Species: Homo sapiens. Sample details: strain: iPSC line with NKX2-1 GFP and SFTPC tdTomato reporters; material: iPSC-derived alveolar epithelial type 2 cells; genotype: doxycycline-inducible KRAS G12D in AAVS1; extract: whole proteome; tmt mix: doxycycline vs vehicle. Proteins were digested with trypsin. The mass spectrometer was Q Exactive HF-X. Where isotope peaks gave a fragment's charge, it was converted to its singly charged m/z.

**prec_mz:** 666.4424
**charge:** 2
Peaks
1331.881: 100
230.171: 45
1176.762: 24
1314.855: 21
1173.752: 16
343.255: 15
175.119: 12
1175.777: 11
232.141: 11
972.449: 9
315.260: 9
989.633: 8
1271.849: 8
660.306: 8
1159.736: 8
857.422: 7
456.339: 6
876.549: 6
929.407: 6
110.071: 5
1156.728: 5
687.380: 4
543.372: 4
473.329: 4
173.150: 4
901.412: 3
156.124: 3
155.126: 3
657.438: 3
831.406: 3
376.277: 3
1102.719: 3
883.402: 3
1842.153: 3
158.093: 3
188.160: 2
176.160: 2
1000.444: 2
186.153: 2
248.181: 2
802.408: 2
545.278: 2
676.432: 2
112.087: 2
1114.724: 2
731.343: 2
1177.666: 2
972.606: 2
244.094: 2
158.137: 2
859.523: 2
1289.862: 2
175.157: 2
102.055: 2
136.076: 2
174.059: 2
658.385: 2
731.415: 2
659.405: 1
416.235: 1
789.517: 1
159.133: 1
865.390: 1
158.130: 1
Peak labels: y1 = 175.119, y4 = 676.432, y5 = 789.517, y6 = 876.549, y7 = 989.633, b1 = 343.255, b2 = 456.339, b3 = 543.372, y1-17 = 158.093, y4-17 = 659.405, y6-17 = 859.523, y7-17 = 972.606, a1 = 315.260, precursor-18(2+) = 657.438, precursor = 1331.881, immonium R-17 = 112.087, cleaved tag = 230.171
Proposed peptide: (tmt)-LLSISGK(tmt)R (confidence 99%)
Modified residues: a TMT 6/10/11-plex tag on the N-terminus and a TMT 6/10/11-plex tag on K7
Molecular formula: C54[13C]8H112N14[15N]2O15
Calculated monoisotopic mass: 1330.8702 Da
Cleavages seen: 5 of 7
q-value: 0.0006
Protein match: Nucleophosmin (NPM1, P06748)
Order not shown by the fragments: S5-K7